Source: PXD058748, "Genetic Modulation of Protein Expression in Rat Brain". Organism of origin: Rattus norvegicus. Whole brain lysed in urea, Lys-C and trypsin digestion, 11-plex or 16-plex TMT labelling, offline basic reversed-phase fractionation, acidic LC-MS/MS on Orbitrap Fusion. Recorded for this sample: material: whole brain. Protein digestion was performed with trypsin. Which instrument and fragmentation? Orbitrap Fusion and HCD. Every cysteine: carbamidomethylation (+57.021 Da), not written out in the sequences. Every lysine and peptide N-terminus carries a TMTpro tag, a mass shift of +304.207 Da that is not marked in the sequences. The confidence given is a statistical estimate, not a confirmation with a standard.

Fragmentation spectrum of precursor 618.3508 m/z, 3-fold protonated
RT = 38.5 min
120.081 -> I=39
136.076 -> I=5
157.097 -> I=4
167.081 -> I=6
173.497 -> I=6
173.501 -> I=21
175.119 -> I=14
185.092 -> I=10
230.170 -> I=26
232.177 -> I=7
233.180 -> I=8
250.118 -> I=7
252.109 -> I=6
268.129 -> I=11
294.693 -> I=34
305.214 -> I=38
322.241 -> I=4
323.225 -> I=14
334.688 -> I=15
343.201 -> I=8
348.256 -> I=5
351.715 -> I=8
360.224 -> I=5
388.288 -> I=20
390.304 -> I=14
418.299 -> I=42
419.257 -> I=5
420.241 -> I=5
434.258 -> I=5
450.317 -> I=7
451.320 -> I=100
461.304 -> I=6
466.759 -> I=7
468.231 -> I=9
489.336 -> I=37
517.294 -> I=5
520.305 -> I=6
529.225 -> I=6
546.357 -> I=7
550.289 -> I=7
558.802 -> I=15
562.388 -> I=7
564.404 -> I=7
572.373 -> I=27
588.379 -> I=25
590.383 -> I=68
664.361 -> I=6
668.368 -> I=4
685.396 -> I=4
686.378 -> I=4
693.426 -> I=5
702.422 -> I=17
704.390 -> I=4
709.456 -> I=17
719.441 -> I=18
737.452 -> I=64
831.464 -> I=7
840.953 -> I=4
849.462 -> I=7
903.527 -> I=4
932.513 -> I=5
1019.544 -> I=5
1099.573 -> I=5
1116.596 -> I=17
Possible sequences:
* LATFPSTENHK (confidence 99%)
Monoisotopic mass: 1852.0340 Da | Bond coverage: 10 of 10 | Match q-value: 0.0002 | Precursor neutral mass: 1852.031 Da | Stretches of unproven order: none
Annotation: y1 = 451.320, b3 = 590.383, b4 = 737.452, b1 = 418.299, immonium F = 120.081, whole tag = 305.214, b2 = 489.336, y2^2 = 294.693, b3-H2O = 572.373, y2 = 588.379, b4-H2O = 719.441, y7 = 1116.596, a4 = 709.456, y3 = 702.422, y7^2 = 558.802, a1 = 390.304, PS internal = 185.092, y3^2 = 351.715, y3-NH3^2 = 343.201, a3 = 562.388, y5^2 = 466.759, y7-NH3^2 = 550.289, y4 = 831.464, PS-H2O internal = 167.081, NH internal = 252.109, PSTEN internal = 529.225, y5 = 932.513, y7-NH3 = 1099.573, y6 = 1019.544, PS-CO internal = 157.097, y3-NH3 = 685.396, b6-H2O = 903.527